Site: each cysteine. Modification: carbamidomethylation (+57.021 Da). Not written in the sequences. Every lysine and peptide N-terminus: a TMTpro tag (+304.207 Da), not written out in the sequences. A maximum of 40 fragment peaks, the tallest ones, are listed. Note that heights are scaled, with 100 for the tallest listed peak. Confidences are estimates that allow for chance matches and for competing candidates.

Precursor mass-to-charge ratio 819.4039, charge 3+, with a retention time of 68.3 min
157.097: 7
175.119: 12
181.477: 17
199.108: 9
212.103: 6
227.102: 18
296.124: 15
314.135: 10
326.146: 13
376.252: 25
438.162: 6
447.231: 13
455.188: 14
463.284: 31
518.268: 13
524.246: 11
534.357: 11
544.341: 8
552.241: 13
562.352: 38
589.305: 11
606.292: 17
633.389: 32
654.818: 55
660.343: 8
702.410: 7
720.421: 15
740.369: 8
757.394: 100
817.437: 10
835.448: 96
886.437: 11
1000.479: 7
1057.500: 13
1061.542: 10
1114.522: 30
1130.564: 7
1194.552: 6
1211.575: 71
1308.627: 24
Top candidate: ASVASDPESPPGGNEPAAASGQR
Certainty: 99%
Modifications: only the fixed ones
Chemical formula: C95[13C]7H163N29[15N]2O39
Monoisotopic mass: 2455.1900 Da
Explained intensity: 95%
Bonds covered: 19 of 22
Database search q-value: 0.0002
From protein: mRNA cap guanine-N(7) methyltransferase (Rnmt, Q9D0L8)
Measured neutral mass: 2455.190 Da
Assigned peaks: 175.119 [y1+ +R], 447.231 [y4+ +SGQ], 518.268 [y5+ +A], 589.305 [y6+ +A], 660.343 [y7+ +A], 757.394 [y8+ +P], 886.437 [y9+ +E], 1000.479 [y10+ +N], 1057.500 [y11+ +G], 1114.522 [y12+ +G], 1211.575 [y13+ +P], 606.292 [y13++], 1308.627 [y14+ +P], 654.818 [y14++], 376.252 [b1+ +A], 463.284 [b2+ +S], 562.352 [b3+ +V], 633.389 [b4+ +A], 720.421 [b5+ +S], 835.448 [b6+ +D], 1061.542 [b8+ +PE], 740.369 [y8-NH3+], 1194.552 [y13-NH3+], 544.341 [b3-H2O+], 702.410 [b5-H2O+], 817.437 [b6-H2O+], 1130.564 [b9-H2O+], 534.357 [a3+], 199.108 [int PE-CO], 212.103 [int PGG], 227.102 [int PE], 296.124 [int PES-H2O], 314.135 [int PES], 326.146 [int PGGN], 455.188 [int PGGNE], 552.241 [int PPGGNE]

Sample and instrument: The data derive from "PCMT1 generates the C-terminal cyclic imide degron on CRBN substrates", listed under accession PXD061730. Species in the dataset: Homo sapiens and Mus musculus. Conditions of this sample: run type: fraction series; material: hippocampus; tmt channels: wild type and Crbn knockout mice (4 each); fraction: 4. The digestion used trypsin. Instrument used: Orbitrap Eclipse. Fragmentation used: HCD.